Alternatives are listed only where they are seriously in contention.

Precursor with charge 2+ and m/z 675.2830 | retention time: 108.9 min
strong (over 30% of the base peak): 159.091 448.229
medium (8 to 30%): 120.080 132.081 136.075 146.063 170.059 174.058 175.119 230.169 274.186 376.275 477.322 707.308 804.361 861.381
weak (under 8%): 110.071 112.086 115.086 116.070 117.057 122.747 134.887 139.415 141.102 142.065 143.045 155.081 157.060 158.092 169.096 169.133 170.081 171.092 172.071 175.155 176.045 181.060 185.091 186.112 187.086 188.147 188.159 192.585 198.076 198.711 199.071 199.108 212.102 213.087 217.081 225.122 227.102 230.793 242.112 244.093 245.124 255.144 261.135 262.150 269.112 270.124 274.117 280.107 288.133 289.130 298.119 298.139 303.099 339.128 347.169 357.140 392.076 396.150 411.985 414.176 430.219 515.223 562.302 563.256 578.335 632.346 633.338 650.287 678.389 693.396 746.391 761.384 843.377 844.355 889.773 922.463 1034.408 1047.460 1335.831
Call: [Acetyl]-MEWGPGSDWSR
Certainty: firm, 99%
Molecular formula: C59H80N16O19S
Precursor error: +0.6 ppm
Cleavages seen: 10 of 10
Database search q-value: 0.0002
Protein: Uncharacterized protein C1orf122 (C1orf122, Q6ZSJ8)
Position in protein: 1-11
Protein's organism: Homo sapiens
Observed mass: 1348.551 Da
Assignments:
  175.119 y1
  262.150 y2
  448.229 y3
  563.256 y4
  650.287 y5
  707.308 y6
  804.361 y7
  861.381 y8
  1047.460 y9
  174.058 b1
  303.099 b2
  158.092 y1-NH3
  245.124 y2-NH3
  430.219 y3-H2O
  843.377 y8-H2O
  844.355 y8-NH3
  515.223 y9-H2O^2+
  146.063 a1
  155.081 internal GP
  212.102 internal GPG
  242.112 internal PGS
  274.117 internal WS
  357.140 internal PGSD
  112.086 imm(R-NH3)
  159.091 imm(W)

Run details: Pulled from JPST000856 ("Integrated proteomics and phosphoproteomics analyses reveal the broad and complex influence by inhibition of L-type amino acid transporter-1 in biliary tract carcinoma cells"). The sample is from Homo sapiens. The sample: strain: KKU-100; material: biliary tract cancer cells; extract: whole proteome. Digested with trypsin. Instrument = Q Exactive.